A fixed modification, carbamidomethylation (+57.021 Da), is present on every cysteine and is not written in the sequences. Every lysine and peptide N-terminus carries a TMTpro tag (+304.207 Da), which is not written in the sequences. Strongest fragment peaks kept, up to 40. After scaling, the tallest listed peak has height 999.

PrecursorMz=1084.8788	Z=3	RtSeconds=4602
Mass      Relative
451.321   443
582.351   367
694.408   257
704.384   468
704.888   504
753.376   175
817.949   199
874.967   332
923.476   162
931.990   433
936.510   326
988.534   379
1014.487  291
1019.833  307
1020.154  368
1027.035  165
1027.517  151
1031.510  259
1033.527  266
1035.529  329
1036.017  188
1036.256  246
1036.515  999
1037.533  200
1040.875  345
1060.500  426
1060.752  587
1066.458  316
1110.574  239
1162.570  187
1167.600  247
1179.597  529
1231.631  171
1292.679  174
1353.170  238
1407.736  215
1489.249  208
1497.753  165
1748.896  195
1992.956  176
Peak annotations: y1 = 451.321, b5-H3PO4 2+ = 582.351, y3 = 694.408, b7-H3PO4 2+ = 704.384, b7-H3PO4 2+ M+1 = 704.888, b7 2+ = 753.376, b9-H3PO4 2+ = 817.949, b10-H3PO4 2+ = 874.967, b11-H3PO4 2+ = 931.990, y5 = 936.510, b12-H3PO4 2+ = 988.534, y6-NH3 = 1033.527, b12 2+ = 1037.533, y7-NH3 = 1162.570, y7 = 1179.597, y8 = 1292.679
Interpretation: KELS[+79.9663]DEDNLNNIENNQNEK [confident, 99%]
Modifications: phosphorylation on S4
Elemental formula: C114[13C]21H222N31[15N]6O52P
Precursor error: +0.5 ppm
Intensity explained: 43%
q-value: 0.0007
Protein match: SRAP domain-containing protein, putative (PF3D7_1202100.2, A0A144A1V5)
Location: 267-285
Organism: Plasmodium falciparum
Order not shown by the fragments: K1-D7, N8-N11, E13-N14, N15-Q16, N17-E18

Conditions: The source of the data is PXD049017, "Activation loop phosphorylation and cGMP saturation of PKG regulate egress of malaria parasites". Species sampled: Plasmodium falciparum 3D7. The sample: strain: 3D7; material: schizonts; treatment: compound 2 for 2 h then washout for 15 min; extract: phosphopeptides (SMOAC TiO2 and Fe-NTA), high pH reversed-phase fraction; tmt mix: PKG-GFP control, pkg T695A and pkg T695E lines (rapamycin treated), 3 biological x 2 technical replicates; fraction: 4. Proteins were cut into peptides with trypsin. How were the spectra acquired? On Orbitrap Eclipse, using CID.